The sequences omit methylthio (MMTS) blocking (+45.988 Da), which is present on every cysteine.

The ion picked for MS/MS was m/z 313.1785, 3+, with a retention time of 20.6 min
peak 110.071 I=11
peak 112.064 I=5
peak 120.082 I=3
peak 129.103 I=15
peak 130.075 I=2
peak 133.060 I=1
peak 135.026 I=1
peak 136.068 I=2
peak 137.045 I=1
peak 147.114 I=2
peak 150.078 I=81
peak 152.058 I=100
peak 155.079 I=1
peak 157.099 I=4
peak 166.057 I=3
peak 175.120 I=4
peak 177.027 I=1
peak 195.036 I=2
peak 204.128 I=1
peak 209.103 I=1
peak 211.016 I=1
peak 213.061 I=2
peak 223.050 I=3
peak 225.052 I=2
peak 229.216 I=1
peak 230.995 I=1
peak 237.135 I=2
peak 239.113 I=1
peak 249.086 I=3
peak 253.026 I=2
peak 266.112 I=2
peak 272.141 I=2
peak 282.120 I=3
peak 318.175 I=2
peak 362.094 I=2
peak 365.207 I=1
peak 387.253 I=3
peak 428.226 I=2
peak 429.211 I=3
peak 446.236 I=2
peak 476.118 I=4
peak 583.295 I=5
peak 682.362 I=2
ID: VGVVHQNGK
Est. probability: 0.99
Could also be: none in contention
Modified residues: none; Chemical formula: C40H68N14O12; Explained intensity: 16%; Neutral mass: 936.514 Da; Stretches of unproven order: V1-G2, N7-G8
Matched peaks: 110.071 imm H, 129.103 a2, 147.114 y1, 157.099 b2, 318.175 y3, 428.226 y4-H2O, 429.211 y4-NH3, 446.236 y4, 583.295 y5, 682.362 y6

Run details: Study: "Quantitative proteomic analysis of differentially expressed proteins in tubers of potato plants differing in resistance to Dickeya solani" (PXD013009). The biological material was derived from Solanum tuberosum. Experimental condition: material: tuber tissue. Proteolysis: trypsin. Run on Q Exactive.